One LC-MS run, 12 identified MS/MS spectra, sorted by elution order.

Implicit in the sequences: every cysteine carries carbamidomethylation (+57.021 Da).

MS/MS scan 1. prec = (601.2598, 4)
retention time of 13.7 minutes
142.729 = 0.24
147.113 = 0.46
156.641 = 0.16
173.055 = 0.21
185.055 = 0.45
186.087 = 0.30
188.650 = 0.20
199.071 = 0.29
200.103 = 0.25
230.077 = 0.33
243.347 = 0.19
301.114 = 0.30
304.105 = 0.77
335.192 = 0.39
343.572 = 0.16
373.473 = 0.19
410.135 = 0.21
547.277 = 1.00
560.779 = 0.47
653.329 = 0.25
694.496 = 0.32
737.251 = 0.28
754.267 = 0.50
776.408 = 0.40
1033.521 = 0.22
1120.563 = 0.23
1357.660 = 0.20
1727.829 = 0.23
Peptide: DNSEHNGPMDGQSGAETKPDSTK (fairly confident)
Chemical formula: C94H148N30O42S; Bond coverage: 9 of 22
Fragment matches: 147.113 -> y1; 335.192 -> y3; 547.277 -> y5; 776.408 -> y7; 1033.521 -> y10; 1120.563 -> y11; 560.779 -> y11++; 653.329 -> y13++; 230.077 -> b2; 754.267 -> b7; 737.251 -> b7-NH3; 173.055 -> DG internal; 186.087 -> GQ internal; 301.114 -> DGQ internal

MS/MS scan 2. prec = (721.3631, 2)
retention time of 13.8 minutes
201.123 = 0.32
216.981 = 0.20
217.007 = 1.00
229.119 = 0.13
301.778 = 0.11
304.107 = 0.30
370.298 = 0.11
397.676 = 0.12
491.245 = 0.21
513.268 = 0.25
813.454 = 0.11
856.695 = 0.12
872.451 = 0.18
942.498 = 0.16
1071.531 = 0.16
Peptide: EVAAEETAKPGPDK (fairly confident)
Chemical formula: C61H100N16O24; Bond coverage: 5 of 13
Fragment matches: 513.268 -> y5; 813.454 -> y8; 942.498 -> y9; 1071.531 -> y10; 229.119 -> b2; 201.123 -> a2

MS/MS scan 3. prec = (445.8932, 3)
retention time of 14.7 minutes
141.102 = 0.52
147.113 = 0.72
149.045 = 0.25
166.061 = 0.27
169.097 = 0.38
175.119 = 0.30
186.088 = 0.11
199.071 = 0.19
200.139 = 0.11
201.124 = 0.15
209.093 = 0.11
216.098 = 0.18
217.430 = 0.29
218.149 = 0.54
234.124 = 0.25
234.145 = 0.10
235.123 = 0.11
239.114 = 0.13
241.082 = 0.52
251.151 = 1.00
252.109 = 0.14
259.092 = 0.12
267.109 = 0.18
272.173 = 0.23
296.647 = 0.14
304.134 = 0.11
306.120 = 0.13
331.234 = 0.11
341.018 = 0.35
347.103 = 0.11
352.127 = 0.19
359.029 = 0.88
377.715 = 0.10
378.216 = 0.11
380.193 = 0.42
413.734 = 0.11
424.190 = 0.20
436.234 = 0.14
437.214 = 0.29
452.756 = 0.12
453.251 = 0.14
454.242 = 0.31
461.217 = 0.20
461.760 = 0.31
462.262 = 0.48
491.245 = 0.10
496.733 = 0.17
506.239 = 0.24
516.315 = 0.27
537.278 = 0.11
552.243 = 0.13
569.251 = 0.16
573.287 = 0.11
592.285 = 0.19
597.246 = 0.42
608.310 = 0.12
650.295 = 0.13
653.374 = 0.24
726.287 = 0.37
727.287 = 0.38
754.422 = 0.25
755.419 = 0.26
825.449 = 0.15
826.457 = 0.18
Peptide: HDIAGTIHSGAEK (fairly confident)
Chemical formula: C56H90N18O20; Bond coverage: 3 of 12
Fragment matches: 147.113 -> y1; 491.245 -> y5; 437.214 -> b4

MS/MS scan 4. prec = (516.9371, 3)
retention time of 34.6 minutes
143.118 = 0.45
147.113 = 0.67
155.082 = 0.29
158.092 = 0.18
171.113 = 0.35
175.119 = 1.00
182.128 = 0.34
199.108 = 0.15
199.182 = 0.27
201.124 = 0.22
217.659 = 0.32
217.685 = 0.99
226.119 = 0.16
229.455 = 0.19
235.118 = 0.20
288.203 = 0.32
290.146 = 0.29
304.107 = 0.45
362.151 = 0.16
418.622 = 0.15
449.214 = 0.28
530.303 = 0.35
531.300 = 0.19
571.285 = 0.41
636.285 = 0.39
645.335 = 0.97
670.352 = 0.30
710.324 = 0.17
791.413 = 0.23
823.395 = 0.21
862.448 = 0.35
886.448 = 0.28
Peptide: YREPVPHVYFNK (fairly confident)
Chemical formula: C74H105N19O18; Bond coverage: 5 of 11
Fragment matches: 147.113 -> y1; 571.285 -> y4; 670.352 -> y5; 449.214 -> b3; 645.335 -> b5

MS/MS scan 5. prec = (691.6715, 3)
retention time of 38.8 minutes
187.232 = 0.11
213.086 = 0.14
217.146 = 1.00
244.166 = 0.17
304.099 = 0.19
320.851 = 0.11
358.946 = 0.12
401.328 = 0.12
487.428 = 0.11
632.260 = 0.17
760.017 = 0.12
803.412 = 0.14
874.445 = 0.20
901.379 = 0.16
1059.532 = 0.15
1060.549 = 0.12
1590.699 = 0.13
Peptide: GDKESDPATINAATELDTPK (fairly confident)
Chemical formula: C86H141N23O36; Bond coverage: 6 of 19
Fragment matches: 244.166 -> y2; 803.412 -> y7; 874.445 -> y8; 1059.532 -> y10; 632.260 -> b6; 901.379 -> b9

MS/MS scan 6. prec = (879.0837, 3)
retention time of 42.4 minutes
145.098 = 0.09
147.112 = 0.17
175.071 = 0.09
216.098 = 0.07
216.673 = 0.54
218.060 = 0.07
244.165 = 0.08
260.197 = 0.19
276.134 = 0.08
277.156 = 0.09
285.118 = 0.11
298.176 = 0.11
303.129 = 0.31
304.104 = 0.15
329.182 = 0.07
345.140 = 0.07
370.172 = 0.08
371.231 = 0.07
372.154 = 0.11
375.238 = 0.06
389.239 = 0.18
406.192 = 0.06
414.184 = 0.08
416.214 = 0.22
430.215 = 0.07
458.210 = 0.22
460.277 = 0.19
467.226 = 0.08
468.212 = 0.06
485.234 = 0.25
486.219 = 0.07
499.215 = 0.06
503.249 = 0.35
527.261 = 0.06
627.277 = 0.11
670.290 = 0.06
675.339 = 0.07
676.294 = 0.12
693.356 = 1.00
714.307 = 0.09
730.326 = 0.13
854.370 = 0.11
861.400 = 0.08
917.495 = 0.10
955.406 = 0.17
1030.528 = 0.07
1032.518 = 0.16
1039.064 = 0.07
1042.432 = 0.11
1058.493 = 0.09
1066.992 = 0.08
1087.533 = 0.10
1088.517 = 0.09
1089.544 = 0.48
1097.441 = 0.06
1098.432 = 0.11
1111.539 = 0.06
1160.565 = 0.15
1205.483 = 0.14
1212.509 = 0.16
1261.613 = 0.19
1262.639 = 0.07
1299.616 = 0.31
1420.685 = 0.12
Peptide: SSQLSPGTNEQSSATAGDSEQIAELK (confident)
Chemical formula: C106H175N31O47; Bond coverage: 13 of 25
Fragment matches: 147.112 -> y1; 260.197 -> y2; 389.239 -> y3; 460.277 -> y4; 917.495 -> y8; 1032.518 -> y9; 1089.544 -> y10; 1160.565 -> y11; 1261.613 -> y12; 1066.992 -> y21++; 175.071 -> b2; 303.129 -> b3; 416.214 -> b4; 503.249 -> b5; 371.231 -> y3-H2O; 1058.493 -> y21-NH3++; 285.118 -> b3-H2O; 485.234 -> b5-H2O; 486.219 -> b5-NH3; 298.176 -> LSP internal; 329.182 -> SQL internal; 345.140 -> TNE internal; 370.172 -> PGTN internal; 372.154 -> NEQ internal; 499.215 -> PGTNE internal; 627.277 -> PGTNEQ internal

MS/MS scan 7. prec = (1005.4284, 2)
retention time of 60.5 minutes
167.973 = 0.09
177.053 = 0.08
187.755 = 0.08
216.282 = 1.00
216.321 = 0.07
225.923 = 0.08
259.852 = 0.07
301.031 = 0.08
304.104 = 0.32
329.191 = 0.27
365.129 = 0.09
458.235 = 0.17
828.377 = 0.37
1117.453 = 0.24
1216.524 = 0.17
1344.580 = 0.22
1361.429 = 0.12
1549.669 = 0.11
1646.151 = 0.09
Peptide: GMLCGFGAVCEPSADEPGR (fairly confident)
Chemical formula: C82H128N24O29S3; Bond coverage: 6 of 18
Fragment matches: 329.191 -> y3; 458.235 -> y4; 828.377 -> y8; 1117.453 -> y10; 1216.524 -> y11; 1344.580 -> y13; 365.129 -> CGF internal

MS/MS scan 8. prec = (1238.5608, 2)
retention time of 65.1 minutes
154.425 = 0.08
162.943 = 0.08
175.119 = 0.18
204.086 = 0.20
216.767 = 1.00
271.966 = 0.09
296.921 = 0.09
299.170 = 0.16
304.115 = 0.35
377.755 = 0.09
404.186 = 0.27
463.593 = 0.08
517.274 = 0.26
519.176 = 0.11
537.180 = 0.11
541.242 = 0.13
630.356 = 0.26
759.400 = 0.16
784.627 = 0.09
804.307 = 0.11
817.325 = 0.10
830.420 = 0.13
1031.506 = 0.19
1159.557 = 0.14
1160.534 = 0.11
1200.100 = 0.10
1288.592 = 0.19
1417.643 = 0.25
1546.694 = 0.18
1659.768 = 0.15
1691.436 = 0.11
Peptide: LGQMEEELEEEQSNAELLNDR (confident)
Chemical formula: C100H162N28O43S; Bond coverage: 13 of 20
Fragment matches: 175.119 -> y1; 404.186 -> y3; 517.274 -> y4; 630.356 -> y5; 759.400 -> y6; 830.420 -> y7; 1031.506 -> y9; 1159.557 -> y10; 1288.592 -> y11; 1417.643 -> y12; 1546.694 -> y13; 1659.768 -> y14; 299.170 -> b3; 817.325 -> b7; 541.242 -> b5-H2O; 519.176 -> MEEE internal

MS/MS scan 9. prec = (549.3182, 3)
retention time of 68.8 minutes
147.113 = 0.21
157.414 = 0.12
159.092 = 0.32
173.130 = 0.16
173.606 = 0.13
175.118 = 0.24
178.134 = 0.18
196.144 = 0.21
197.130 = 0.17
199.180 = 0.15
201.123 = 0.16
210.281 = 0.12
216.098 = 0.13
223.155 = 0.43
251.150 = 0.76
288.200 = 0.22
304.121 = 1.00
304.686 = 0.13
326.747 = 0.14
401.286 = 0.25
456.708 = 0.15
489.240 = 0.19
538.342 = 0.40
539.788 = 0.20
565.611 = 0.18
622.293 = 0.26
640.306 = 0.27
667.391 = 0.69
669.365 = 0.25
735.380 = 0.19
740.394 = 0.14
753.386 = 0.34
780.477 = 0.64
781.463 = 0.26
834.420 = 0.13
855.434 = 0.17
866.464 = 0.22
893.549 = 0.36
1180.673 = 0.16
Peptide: HLSQSSLLLEHLLR (confident)
Chemical formula: C73H124N22O21; Bond coverage: 9 of 13
Fragment matches: 175.118 -> y1; 288.200 -> y2; 401.286 -> y3; 538.342 -> y4; 667.391 -> y5; 780.477 -> y6; 893.549 -> y7; 251.150 -> b2; 640.306 -> b6; 753.386 -> b7; 866.464 -> b8; 622.293 -> b6-H2O; 735.380 -> b7-H2O; 223.155 -> a2; 173.130 -> LS-CO internal; 201.123 -> LS internal; 216.098 -> SQ internal

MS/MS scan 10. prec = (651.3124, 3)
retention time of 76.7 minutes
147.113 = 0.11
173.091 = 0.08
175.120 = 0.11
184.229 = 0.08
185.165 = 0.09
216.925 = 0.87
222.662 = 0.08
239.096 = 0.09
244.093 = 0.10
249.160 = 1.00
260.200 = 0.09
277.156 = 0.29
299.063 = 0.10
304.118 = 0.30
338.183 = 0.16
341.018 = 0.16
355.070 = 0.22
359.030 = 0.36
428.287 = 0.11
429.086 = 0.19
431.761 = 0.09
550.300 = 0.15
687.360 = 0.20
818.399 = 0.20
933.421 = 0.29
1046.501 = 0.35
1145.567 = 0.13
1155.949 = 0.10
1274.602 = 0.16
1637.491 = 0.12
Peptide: LYASDQEVLDMHDFLR (confident)
Chemical formula: C86H130N22O28S; Bond coverage: 9 of 15
Fragment matches: 175.120 -> y1; 550.300 -> y4; 687.360 -> y5; 818.399 -> y6; 933.421 -> y7; 1046.501 -> y8; 1145.567 -> y9; 1274.602 -> y10; 277.156 -> b2; 249.160 -> a2; 244.093 -> DQ internal

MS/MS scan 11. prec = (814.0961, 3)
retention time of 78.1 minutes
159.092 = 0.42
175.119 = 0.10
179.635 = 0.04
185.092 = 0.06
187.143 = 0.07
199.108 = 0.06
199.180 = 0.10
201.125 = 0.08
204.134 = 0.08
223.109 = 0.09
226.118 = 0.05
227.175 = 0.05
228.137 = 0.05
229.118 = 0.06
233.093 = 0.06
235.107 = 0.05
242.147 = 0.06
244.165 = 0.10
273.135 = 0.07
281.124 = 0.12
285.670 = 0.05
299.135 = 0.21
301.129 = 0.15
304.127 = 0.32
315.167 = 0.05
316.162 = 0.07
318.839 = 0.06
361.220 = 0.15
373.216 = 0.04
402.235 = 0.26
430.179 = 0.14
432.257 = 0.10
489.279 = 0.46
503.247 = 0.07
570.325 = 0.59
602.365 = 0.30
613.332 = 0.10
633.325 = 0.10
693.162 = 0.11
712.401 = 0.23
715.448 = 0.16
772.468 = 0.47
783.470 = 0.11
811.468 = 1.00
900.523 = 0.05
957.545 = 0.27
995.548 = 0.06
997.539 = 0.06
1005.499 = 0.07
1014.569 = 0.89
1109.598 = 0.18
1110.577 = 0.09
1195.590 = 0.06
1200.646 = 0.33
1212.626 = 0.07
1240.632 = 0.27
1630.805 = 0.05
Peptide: VREVEVVPSNMWGGQGLLGASVR (confident)
Chemical formula: C106H174N32O32S; Bond coverage: 16 of 22
Fragment matches: 175.119 -> y1; 361.220 -> y3; 432.257 -> y4; 489.279 -> y5; 602.365 -> y6; 715.448 -> y7; 772.468 -> y8; 900.523 -> y9; 957.545 -> y10; 1014.569 -> y11; 1200.646 -> y12; 613.332 -> b5; 712.401 -> b6; 811.468 -> b7; 995.548 -> b9; 1109.598 -> b10; 1240.632 -> b11; 997.539 -> y11-NH3; 783.470 -> a7; 185.092 -> PS internal; 199.180 -> LL-CO internal; 201.125 -> EV-CO internal; 227.175 -> LL internal; 229.118 -> EV internal; 281.124 -> PSN-H2O internal; 299.135 -> PSN internal; 301.129 -> WGG internal; 315.167 -> GASV internal; 430.179 -> PSNM internal; 159.092 -> W immonium

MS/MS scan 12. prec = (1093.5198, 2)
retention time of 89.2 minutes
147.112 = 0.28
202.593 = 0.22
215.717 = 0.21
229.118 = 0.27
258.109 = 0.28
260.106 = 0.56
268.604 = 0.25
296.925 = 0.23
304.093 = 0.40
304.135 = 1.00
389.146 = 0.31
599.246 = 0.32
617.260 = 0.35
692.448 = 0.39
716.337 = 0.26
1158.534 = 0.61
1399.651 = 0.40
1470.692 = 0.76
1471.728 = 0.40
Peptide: EVMQEVAQLSQFDEELYK (fairly confident)
Chemical formula: C96H148N22O34S; Bond coverage: 6 of 17
Fragment matches: 147.112 -> y1; 1158.534 -> y9; 1399.651 -> y11; 1470.692 -> y12; 229.118 -> b2; 617.260 -> b5; 716.337 -> b6; 599.246 -> b5-H2O; 258.109 -> QE internal; 260.106 -> MQ internal; 389.146 -> MQE internal

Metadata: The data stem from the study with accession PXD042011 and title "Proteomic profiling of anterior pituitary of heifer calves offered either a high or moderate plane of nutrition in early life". Source species: Bos taurus. Conditions of this sample: material: anterior pituitary; time: 21 weeks of age. Peptides were generated by digestion with trypsin. Peptides were fragmented with HCD and the spectra were recorded on Q Exactive HF.